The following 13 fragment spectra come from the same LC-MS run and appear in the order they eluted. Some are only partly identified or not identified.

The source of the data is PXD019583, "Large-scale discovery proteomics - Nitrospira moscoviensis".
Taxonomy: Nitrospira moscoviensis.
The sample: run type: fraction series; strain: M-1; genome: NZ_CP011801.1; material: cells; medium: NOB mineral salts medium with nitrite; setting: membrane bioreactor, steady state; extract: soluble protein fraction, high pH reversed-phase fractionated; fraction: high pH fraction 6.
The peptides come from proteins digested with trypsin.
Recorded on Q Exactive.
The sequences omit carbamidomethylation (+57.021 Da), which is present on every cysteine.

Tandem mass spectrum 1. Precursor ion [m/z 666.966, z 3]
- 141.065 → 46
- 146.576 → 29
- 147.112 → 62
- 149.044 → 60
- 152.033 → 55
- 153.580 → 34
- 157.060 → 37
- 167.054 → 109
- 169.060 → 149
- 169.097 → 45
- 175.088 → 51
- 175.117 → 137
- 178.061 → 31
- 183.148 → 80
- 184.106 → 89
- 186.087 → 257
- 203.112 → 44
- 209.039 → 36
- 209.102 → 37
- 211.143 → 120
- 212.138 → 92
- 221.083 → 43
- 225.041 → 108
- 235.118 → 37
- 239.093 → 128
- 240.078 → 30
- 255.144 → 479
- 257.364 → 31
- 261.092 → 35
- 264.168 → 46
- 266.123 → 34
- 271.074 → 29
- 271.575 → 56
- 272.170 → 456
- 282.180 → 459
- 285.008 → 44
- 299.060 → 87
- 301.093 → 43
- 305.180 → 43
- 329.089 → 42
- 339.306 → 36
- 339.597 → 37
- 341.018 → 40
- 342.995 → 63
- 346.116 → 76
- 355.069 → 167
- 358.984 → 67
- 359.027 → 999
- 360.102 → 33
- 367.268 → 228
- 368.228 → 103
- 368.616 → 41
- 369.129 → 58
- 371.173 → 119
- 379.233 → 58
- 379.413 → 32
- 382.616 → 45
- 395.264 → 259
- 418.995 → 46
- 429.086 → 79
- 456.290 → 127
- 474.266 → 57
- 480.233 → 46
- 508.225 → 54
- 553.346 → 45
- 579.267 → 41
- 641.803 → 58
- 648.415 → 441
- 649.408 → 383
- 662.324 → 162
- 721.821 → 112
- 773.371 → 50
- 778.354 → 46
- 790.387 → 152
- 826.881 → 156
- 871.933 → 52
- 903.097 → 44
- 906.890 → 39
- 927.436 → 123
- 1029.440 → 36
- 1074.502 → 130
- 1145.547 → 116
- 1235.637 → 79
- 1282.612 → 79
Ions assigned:
175.12	y1
474.27	y4
662.32	y6
790.39	y7
927.44	y8
1074.50	y9
1145.55	y10
1282.61	y11
641.80	y11^2
721.82	y12^2
778.35	y13^2
826.88	y14^2
906.89	y15^2
186.09	b2
346.12	b3
773.37	y7-NH3
169.06	b2-NH3
329.09	b3-NH3
369.13	CHA internal
371.17	CPL internal
579.27	PLCHA internal
ID: GQCPLCHAFHQGMLGER selected as M+1
Posterior probability: 99%
Alternative assignments: n/a
Intensity explained: 24%; Residues the ladder does not order: G1-Q2, G12-M13, L14-E16

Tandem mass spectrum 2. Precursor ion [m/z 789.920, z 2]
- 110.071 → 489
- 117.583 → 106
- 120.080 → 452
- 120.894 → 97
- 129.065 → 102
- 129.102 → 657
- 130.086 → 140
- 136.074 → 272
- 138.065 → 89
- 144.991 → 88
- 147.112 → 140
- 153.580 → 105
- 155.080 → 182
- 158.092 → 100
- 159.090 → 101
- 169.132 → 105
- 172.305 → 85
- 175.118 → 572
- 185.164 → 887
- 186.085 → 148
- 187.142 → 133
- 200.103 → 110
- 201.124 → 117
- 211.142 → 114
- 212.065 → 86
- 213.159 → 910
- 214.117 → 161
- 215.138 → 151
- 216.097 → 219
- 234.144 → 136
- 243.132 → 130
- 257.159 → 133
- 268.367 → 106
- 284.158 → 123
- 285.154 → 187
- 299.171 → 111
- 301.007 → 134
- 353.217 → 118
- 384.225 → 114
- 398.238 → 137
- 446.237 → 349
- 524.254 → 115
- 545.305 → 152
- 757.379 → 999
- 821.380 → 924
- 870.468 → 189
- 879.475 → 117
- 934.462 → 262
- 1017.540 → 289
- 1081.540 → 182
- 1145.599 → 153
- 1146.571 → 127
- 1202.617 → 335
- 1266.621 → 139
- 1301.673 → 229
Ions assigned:
175.12	y1
524.25	y4
821.38	y7
934.46	y8
1081.54	y9
1266.62	y12
213.16	b2
158.09	y1-NH3
757.38	y7-CH4SO
870.47	y8-CH4SO
1017.54	y9-CH4SO
1145.60	y11-CH4SO
1202.62	y12-CH4SO
185.16	a2
186.09	GGA internal
214.12	VGG internal
285.15	VGGA internal
120.08	imm F
ID: IVVGGAFLPAETM(ox)TR selected as M+1
Posterior probability: 99%
Alternative assignments: n/a
Intensity explained: 54%; Residues the ladder does not order: I1-V2, G4-A6, P9-E11, T12-T14

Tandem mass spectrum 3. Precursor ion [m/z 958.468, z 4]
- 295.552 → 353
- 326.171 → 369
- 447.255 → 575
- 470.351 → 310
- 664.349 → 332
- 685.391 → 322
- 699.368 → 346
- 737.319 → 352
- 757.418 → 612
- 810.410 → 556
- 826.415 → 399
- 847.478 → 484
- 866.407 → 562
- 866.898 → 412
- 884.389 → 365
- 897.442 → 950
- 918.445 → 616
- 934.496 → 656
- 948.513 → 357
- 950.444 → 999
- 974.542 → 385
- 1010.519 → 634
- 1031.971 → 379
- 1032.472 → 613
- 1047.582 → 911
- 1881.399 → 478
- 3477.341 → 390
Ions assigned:
866.41	y16^2
950.44	y18^2
1031.97	y19^2
934.50	b10
1047.58	b11
918.45	y18-CH4SO^2
447.26	VIFS internal
1032.47	y19^2 13C
ID: KVIFSSSGGAIYGEQEIYPAPESHATNPM(ox)SPYGISK selected as M+2
Posterior probability: 55%
Alternative assignments: n/a

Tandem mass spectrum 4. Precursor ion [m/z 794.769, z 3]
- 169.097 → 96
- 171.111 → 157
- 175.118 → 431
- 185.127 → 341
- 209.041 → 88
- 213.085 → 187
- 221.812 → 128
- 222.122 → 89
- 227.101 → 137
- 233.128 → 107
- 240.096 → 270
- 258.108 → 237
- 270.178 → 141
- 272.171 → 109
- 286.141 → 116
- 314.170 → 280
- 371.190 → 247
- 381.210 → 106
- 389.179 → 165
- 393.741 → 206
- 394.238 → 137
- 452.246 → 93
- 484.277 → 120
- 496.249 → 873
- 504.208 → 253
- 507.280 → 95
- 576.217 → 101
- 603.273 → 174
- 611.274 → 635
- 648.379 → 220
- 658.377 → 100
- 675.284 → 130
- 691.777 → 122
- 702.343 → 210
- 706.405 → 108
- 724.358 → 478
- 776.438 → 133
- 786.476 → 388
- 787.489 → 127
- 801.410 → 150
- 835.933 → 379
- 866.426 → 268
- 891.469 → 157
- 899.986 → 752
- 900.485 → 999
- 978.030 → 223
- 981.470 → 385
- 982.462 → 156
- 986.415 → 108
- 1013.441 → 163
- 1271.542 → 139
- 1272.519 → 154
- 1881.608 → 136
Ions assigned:
786.48	y6
393.74	y6^2
648.38	y11^2
899.99	y15^2
978.03	y17^2
185.13	b2
314.17	b3
484.28	b5
891.47	y15-NH3^2
371.19	AELG internal
389.18	PYQ internal
504.21	PYQD internal
603.27	PYQDV internal
702.34	PYQDVV internal
900.49	y15^2 13C
ID: LAELGVPYQDVVVPDVRPMRK selected as M+1
Posterior probability: 90%
Alternative assignments: n/a
Intensity explained: 38%; Residues the ladder does not order: L1-A2, P7-D10, V11-D15, V16-K21

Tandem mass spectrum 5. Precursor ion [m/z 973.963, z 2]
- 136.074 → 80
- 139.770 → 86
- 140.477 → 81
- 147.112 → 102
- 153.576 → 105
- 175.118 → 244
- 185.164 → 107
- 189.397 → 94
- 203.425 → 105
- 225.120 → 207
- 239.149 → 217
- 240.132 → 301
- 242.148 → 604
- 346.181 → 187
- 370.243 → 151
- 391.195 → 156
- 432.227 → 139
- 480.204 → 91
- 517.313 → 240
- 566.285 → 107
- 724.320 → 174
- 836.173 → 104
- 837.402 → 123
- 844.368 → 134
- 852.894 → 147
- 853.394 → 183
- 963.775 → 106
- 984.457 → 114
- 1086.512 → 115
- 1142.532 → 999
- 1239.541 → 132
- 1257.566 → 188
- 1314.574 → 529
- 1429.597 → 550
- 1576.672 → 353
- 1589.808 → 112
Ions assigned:
175.12	y1
346.18	y3
724.32	y6
837.40	y7
984.46	y8
1142.53	y10
1257.57	y11
1314.57	y12
1429.60	y13
1576.67	y14
852.89	y15^2
242.15	b2
370.24	b3
517.31	b4
1239.54	y11-H2O
225.12	b2-NH3
844.37	b8-NH3
391.20	KFD internal
853.39	y15^2 13C
ID: IQKFDGN(deam)GTFLCAFGNR selected as M+1
Posterior probability: 90%
Alternative assignments: n/a
Intensity explained: 72%; Residues the ladder does not order: I1-Q2, G8-T9, C12-F14, G15-N16

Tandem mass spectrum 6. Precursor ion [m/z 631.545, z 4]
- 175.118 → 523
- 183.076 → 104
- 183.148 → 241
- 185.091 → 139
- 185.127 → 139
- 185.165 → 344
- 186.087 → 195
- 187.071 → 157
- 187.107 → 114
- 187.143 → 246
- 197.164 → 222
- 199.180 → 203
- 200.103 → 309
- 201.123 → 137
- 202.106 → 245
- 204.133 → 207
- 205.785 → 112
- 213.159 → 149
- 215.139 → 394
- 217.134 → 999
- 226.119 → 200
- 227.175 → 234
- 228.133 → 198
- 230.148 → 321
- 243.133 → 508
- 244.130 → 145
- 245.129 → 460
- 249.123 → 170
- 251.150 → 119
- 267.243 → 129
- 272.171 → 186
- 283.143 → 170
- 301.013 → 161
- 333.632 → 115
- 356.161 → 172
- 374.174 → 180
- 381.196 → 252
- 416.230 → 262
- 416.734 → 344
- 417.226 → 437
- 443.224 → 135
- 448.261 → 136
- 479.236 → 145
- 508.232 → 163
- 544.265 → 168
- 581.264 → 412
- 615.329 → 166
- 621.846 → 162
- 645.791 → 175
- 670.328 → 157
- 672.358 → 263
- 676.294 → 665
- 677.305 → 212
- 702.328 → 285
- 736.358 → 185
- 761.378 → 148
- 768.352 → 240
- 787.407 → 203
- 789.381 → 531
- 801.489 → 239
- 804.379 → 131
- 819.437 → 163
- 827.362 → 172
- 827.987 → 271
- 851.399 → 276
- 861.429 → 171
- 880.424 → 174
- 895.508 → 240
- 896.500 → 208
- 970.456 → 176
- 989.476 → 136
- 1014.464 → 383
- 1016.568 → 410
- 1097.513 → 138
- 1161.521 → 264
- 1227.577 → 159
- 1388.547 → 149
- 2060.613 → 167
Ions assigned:
204.13	y2
736.36	y6
851.40	y7
1014.46	y8
1161.52	y9
581.26	y9^2
645.79	y10^2
702.33	y11^2
676.29	b6
789.38	b7
187.11	y2-NH3
670.33	y11-CH4SO^2
970.46	b9-H2O
356.16	MLE-H2O internal
374.17	MLE internal
ID: GMTKEEIAQMLEFYDKEM(ox)QGK selected as M+1
Posterior probability: 99%
Alternative assignments: n/a
Intensity explained: 23%; Residues the ladder does not order: G1-E6, A8-M10, K16-Q19, G20-K21

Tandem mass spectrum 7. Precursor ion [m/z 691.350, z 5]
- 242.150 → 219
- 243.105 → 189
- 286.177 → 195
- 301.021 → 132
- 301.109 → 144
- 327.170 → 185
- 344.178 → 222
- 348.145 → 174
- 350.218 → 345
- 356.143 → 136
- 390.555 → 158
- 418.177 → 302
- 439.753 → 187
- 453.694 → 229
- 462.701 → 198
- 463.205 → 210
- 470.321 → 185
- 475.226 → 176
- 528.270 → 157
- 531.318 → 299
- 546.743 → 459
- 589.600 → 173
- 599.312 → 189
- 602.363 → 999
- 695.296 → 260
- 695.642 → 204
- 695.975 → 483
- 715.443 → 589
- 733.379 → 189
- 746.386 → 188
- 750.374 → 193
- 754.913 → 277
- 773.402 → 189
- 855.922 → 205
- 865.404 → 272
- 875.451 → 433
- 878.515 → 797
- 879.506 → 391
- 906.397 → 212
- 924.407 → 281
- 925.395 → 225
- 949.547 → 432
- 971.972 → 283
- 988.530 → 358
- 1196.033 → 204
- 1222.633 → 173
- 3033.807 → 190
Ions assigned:
531.32	y4
602.36	y5
715.44	y6
878.52	y7
439.75	y7^2
949.55	y8
695.30	b6
348.15	b6^2
924.41	b9
462.70	b9^2
971.97	b18^2
418.18	b8-H2O^2
906.40	b9-H2O
453.69	b9-H2O^2
546.74	b11-H2O^2
344.18	a3
286.18	VSV internal
463.21	b9^2 13C
ID: AYHEHGASAVSVLTDKEFFQGDLAYLADIKR selected as M+1
Posterior probability: 90%
Alternative assignments: n/a
Intensity explained: 49%; Residues the ladder does not order: A1-G6, A7-A9, V10-F18, F19-L23, D28-R31

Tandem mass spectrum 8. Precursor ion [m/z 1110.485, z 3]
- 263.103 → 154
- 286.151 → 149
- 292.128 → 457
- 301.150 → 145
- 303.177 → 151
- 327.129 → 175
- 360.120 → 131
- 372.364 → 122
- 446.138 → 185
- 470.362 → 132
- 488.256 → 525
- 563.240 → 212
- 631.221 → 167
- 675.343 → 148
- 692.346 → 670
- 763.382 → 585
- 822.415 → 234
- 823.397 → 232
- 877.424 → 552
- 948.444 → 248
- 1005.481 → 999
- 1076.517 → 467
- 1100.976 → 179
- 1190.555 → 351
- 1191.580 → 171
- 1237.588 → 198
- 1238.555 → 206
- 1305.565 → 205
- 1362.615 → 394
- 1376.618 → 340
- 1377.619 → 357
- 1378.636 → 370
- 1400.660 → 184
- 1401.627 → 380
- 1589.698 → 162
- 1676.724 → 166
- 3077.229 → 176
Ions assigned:
303.18	y2
488.26	y4
692.35	y6
763.38	y7
877.42	y8
1005.48	y10
1076.52	y11
1190.56	y12
1362.62	y14
301.15	b3
563.24	b5
823.40	b7
1238.56	b11
1401.63	b12
286.15	y2-NH3
1589.70	y17-CH4SO
263.10	N(deam)F internal
292.13	YQ internal
ID: KGN(deam)FDFINETAYQFGSM(ox)GDNAGANAGFGQQR
Posterior probability: 85%
Alternative assignments: n/a
Intensity explained: 64%; Residues the ladder does not order: K1-N3, F4-D5, F6-I7, N8-A11, Q13-M17, G18-D19, G22-A23, G26-F27, G28-Q29, Q30-R31

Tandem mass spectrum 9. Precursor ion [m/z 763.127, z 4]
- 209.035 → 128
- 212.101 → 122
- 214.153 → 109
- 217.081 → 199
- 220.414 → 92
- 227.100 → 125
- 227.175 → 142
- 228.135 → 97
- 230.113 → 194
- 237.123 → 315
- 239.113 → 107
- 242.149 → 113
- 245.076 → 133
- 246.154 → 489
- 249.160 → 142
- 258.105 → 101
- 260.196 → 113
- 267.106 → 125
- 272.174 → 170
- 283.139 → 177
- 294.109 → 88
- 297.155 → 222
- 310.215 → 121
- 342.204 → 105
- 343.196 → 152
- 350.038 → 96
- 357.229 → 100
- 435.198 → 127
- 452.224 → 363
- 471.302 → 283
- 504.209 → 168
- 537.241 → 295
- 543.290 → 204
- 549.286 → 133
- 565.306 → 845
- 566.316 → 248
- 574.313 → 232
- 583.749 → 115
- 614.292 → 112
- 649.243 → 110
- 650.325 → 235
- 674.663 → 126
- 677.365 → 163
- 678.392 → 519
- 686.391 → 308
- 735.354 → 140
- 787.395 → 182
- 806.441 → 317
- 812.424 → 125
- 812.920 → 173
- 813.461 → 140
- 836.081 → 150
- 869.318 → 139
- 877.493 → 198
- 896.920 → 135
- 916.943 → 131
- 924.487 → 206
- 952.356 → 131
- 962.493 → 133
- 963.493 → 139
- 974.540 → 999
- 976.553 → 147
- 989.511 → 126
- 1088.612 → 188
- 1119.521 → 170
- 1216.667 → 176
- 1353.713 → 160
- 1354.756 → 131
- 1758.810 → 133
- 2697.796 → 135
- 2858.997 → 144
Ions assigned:
452.22	y3
565.31	y4
678.39	y5
806.44	y6
877.49	y7
974.54	y8
1216.67	y10
1353.71	y11
677.37	y11^2
812.42	y14^2
869.32	b8
435.20	y3-NH3
924.49	y16-NH3^2
952.36	b9-H2O
297.16	PAQ internal
343.20	LTQ internal
812.92	y14^2 13C
ID: TGYSTDEDTLTQLAAQHELPAQILNYR selected as M+1
Posterior probability: 90%
Alternative assignments: n/a
Intensity explained: 37%; Residues the ladder does not order: T1-D8, T9-L13, A14-Q16, E18-L19, N25-R27

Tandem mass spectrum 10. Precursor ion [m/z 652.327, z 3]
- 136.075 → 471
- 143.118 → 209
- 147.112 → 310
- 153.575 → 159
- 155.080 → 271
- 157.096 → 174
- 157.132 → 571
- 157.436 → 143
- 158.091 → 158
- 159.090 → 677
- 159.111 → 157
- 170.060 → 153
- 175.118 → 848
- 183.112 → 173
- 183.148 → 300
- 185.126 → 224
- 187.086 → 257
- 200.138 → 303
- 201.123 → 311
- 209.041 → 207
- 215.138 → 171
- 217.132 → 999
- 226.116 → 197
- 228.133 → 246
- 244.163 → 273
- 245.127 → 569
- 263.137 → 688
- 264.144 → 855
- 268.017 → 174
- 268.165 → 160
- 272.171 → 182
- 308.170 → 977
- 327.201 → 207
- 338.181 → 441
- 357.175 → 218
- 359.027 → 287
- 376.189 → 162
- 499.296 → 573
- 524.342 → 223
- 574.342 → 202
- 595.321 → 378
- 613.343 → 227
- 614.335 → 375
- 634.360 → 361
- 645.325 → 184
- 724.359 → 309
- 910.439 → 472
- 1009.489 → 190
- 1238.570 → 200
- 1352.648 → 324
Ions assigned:
175.12	y1
338.18	y2
595.32	y4
724.36	y5
910.44	y6
1352.65	y10
245.13	b2
158.09	y1-NH3
217.13	a2
136.08	imm Y
159.09	imm W
ID: FPPFLDDLVWEKEYR selected as M+1
Posterior probability: 99%
Alternative assignments: n/a
Intensity explained: 33%; Residues the ladder does not order: F1-P2, P3-L5, D6-V9, K12-E13

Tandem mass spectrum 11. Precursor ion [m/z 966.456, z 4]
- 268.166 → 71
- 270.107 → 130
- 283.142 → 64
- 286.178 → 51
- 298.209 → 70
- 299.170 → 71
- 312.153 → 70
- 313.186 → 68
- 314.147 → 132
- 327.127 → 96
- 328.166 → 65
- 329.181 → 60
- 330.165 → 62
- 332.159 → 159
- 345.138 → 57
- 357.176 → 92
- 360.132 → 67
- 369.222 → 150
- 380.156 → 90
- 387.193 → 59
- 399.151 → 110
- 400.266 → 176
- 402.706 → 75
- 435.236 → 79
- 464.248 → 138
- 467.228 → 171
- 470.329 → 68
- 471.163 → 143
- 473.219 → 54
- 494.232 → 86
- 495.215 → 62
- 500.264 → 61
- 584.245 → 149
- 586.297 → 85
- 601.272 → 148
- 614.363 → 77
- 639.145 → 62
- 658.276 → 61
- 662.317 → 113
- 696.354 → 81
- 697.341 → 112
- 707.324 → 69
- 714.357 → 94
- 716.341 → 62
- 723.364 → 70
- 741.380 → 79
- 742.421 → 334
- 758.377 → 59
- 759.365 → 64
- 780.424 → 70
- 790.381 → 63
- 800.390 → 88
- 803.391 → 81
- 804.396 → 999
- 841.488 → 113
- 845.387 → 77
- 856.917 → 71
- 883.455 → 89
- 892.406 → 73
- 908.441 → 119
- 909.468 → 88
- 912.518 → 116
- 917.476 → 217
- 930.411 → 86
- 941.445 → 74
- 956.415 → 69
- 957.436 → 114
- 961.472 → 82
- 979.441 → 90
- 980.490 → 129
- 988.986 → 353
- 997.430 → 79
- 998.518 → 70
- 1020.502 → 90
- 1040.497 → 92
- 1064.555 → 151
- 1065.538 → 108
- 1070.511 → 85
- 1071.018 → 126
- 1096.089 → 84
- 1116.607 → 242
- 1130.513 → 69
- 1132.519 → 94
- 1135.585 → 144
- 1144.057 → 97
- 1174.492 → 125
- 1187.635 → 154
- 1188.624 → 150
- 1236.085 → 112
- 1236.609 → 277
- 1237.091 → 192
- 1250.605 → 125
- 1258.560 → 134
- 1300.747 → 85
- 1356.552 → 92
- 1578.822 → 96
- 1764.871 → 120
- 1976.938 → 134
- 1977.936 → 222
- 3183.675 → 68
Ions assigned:
400.27	y3
614.36	y5
742.42	y7
841.49	y8
912.52	y9
1116.61	y11
1187.64	y12
1300.75	y13
1578.82	y15
1764.87	y17
1976.94	y19
988.99	y19^2
1070.51	y20^2
1144.06	y21^2
1236.09	y23^2
601.27	b6
714.36	b7
957.44	b10
1258.56	b13
299.17	y5-NH3^2
980.49	y19-NH3^2
399.15	b4-H2O
471.16	b5-NH3
584.25	b6-NH3
696.35	b7-H2O
697.34	b7-NH3
1040.50	b11-H2O
270.11	PDG internal
298.21	ALI internal
314.15	PSF-H2O internal
332.16	PSF internal
345.14	GGET internal
357.18	IGGE internal
360.13	AGCA internal
1071.02	y20^2 13C
1977.94	y19 13C
ID: QAGCALIGGETAEMPSFYPDGEYDLAGFAVGAVDRPK selected as M+3
Posterior probability: 99%
Alternative assignments: n/a
Intensity explained: 41%; Residues the ladder does not order: Q1-L6, G8-E10, T11-E13, P15-S16, P19-D20, G21-E22, Y23-D24, G27-F28, G31-A32, V33-D34, R35-K37

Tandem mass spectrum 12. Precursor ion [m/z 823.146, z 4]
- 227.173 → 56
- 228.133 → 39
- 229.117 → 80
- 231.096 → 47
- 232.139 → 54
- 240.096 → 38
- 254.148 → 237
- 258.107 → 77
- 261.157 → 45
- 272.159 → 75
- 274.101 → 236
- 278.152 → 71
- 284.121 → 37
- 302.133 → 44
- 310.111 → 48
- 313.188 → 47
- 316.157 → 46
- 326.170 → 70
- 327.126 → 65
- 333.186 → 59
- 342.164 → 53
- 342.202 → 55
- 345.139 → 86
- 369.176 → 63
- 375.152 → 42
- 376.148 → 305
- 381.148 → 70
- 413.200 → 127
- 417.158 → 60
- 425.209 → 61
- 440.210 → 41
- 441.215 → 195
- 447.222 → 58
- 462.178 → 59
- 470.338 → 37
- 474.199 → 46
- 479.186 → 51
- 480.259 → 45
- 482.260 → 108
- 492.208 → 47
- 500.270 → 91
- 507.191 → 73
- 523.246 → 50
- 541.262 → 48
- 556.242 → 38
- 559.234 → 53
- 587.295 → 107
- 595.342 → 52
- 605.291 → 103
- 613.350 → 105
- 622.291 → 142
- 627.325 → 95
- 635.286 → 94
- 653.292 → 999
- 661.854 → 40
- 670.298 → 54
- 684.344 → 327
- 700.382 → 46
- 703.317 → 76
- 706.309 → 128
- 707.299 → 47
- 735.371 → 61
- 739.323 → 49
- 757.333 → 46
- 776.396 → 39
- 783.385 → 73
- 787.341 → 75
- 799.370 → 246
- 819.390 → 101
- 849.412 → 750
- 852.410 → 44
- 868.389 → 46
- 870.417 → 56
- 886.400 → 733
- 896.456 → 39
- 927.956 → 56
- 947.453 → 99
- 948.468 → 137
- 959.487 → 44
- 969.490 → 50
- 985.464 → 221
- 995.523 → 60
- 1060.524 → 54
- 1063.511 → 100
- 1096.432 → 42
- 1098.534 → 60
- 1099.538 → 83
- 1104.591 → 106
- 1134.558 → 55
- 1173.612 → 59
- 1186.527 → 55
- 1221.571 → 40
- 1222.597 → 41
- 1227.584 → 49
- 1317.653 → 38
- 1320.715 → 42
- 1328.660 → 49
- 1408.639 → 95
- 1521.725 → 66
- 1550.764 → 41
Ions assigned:
278.15	y2
441.22	y3
556.24	y4
653.29	y5
849.41	y7
425.21	y7^2
948.47	y8
1063.51	y9
1134.56	y10
1221.57	y11
302.13	b3
417.16	b4
559.23	b6
706.31	b7
819.39	b8
1060.52	b11
1173.61	b12
635.29	y5-H2O
523.25	y9-H2O^2
284.12	b3-H2O
258.11	DAA internal
274.10	SDA internal
310.11	GHD internal
313.19	GAIA internal
326.17	DPL internal
345.14	SDAA internal
376.15	PDY internal
381.15	AGHD internal
413.20	PLDS internal
507.19	PDYM internal
ID: DVSDAAFLLGAIAGHDPLDSTSADVPVPDYMK selected as M+2
Posterior probability: 99%
Alternative assignments: n/a
Intensity explained: 43%; Residues the ladder does not order: D1-S3, L9-A11, A13-T21, P26-V27, M31-K32

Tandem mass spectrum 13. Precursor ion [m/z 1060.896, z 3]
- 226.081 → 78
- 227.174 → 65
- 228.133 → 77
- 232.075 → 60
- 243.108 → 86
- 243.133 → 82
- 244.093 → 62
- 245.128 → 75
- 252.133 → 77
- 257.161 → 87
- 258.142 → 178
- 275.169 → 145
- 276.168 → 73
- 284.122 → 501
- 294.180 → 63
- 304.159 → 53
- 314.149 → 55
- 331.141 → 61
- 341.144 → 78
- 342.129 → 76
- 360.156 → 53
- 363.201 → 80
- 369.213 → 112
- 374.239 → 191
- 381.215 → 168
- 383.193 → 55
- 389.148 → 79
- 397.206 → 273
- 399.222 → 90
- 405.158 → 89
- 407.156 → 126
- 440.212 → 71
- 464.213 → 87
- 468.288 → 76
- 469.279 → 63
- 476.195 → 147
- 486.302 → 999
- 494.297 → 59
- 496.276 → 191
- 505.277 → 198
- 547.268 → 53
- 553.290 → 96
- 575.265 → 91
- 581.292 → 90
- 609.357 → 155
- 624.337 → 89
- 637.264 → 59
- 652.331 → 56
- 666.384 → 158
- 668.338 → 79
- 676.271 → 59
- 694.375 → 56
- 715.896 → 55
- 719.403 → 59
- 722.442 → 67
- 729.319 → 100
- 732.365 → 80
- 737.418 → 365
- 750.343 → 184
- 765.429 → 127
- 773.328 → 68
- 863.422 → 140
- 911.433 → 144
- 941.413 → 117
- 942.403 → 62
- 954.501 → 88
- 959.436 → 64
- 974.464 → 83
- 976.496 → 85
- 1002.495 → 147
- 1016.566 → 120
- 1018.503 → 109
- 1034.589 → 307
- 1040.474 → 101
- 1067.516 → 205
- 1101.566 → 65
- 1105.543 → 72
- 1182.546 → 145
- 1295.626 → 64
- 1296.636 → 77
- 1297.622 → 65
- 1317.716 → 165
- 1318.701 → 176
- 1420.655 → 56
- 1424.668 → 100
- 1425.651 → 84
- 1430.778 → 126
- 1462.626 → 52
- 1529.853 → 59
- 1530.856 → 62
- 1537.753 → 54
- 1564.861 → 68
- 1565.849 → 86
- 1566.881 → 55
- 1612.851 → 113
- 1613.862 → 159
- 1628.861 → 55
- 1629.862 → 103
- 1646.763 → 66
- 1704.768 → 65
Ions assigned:
275.17	y2
374.24	y3
505.28	y4
668.34	y5
911.43	y7
1067.52	y9
1182.55	y10
1295.63	y11
1424.67	y12
1537.75	y13
341.14	b4
440.21	b5
553.29	b6
666.38	b7
737.42	b8
1034.59	b11
1317.72	b14
1430.78	b15
1529.85	b16
257.16	y2-H2O
258.14	y2-NH3
719.40	b8-H2O
1016.57	b11-H2O
284.12	PGE internal
369.21	APTV internal
383.19	PGEV internal
397.21	PGEI internal
399.22	GEVL internal
407.16	NEY internal
496.28	PGEVL internal
581.29	PTVPGE internal
609.36	PGEVLL internal
1296.64	y11 13C
1530.86	b16 13C
ID: GPGEVLLAPTVPGEIVIIELDGVNEYMVQK selected as M+1
Posterior probability: 99%
Alternative assignments: n/a
Intensity explained: 43%; Residues the ladder does not order: G1-E4, P9-V11, P12-E14, G22-V23, N24-E25, Q29-K30